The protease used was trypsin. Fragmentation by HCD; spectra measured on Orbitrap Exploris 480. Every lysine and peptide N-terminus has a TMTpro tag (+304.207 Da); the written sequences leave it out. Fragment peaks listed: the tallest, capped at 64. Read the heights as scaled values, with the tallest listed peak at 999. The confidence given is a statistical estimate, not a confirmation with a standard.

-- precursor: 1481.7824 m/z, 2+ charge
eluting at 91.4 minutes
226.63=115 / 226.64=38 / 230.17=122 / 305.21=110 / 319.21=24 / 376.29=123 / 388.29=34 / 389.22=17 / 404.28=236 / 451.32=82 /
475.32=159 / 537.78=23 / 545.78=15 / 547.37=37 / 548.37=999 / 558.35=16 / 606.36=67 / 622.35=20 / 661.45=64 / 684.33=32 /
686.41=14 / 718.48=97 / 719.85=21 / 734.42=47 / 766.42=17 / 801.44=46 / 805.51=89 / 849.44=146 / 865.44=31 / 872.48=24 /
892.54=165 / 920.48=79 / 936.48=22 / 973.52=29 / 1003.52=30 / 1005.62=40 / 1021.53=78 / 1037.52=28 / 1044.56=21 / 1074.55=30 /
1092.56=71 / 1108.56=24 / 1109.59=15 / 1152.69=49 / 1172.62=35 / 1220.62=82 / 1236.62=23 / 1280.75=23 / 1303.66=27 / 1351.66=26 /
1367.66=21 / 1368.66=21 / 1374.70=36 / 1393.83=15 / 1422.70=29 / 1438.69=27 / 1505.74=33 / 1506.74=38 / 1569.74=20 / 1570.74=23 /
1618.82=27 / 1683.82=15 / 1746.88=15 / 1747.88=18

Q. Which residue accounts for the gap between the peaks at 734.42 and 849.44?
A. The spacing comes out at 115.02. That corresponds to aspartate (D), residue mass 115.03.

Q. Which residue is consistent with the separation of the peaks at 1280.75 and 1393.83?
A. The interval measures 113.08 and matches leucine or isoleucine (L/I), residue mass 113.08.

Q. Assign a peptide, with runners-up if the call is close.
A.
1. VAMQDATAQM(+15.99)AMLQFISSGLPK | 0.85
2. VAMQDATAQMAM(+15.99)LQFISSGLPK | 0.15

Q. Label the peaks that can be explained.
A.
ion	m/z
y2	548.37
b1	404.28
y6	892.54
b2	475.32
b5	849.44
a1	376.29
whole tag	305.21
y4	718.48
y5	805.51
y1	451.32
b9	1220.62
b6	920.48
b7	1021.53
b8	1092.56
b3	606.36
y3	661.45
y8	1152.69
b4	734.42
y7	1005.62
b12-CH4SO iso1	1506.74
b11-CH4SO	1374.70
b12-CH4SO	1505.74
b7-H2O	1003.52
b8-H2O	1074.55
b10-CH4SO	1303.66
b13-CH4SO	1618.82
b11	1438.69
b12 iso1	1570.74
y9	1280.75
b10 iso1	1368.66
b10	1367.66
b12	1569.74
b14-CH4SO iso1	1747.88
int. LQF	389.22
y10	1393.83
b14-CH4SO	1746.88

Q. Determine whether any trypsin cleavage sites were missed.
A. There are none.

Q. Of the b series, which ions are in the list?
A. b1, b2, b3, b4, b5, b6, b7, b8, b9, b10, b11 and b12.

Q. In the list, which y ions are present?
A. y1, y2, y3, y4, y5, y6, y7, y8, y9 and y10.